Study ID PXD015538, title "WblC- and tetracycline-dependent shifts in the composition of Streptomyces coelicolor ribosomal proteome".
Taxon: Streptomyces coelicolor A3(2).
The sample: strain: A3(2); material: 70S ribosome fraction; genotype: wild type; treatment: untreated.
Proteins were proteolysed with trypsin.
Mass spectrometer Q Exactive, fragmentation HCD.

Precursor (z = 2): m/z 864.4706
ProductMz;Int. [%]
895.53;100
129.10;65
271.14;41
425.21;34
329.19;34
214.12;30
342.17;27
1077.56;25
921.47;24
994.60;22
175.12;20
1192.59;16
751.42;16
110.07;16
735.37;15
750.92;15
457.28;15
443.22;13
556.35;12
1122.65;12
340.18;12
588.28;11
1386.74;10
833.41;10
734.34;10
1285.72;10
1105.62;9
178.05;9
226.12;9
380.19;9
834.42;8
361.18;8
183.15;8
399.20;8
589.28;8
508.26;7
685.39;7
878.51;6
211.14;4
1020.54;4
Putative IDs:
  [+57.0215]-VGGATYQVPIEVKPGR (0.75)
  something else (0.25)
Measured neutral mass: 1726.927 Da
Peak annotations: 129.10 (a1), 175.12 (y1), 183.15 (internal PI-CO), 211.14 (internal PI), 214.12 (b2), 271.14 (b3), 329.19 (y3), 340.18 (internal PIE), 342.17 (b4), 425.21 (b5-H2O), 443.22 (b5), 457.28 (y4), 556.35 (y5), 685.39 (y6), 734.34 (b7), 833.41 (b8), 895.53 (y8), 994.60 (y9), 1122.65 (y10), 1285.72 (y11)